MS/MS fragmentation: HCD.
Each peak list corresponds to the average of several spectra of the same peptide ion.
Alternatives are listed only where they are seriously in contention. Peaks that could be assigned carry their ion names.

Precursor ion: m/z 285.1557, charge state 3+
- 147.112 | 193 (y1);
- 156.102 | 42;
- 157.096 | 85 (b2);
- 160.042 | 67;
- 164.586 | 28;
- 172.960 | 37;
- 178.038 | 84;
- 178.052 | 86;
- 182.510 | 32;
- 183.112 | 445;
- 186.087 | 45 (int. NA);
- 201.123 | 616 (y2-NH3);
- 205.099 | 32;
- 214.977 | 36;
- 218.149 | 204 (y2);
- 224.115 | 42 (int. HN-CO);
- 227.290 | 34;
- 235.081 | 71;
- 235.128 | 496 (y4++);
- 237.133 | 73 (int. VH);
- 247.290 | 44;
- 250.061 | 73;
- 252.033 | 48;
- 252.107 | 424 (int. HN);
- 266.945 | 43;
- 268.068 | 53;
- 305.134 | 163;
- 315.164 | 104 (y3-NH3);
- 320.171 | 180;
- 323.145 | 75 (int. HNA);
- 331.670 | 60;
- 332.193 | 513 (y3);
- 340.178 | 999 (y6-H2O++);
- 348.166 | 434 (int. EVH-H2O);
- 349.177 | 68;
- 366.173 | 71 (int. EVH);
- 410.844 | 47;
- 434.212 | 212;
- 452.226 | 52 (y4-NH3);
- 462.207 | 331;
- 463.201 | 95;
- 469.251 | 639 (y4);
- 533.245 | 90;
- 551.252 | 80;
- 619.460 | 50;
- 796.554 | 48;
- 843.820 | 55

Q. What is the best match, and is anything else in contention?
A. GVEVHNAK, 99%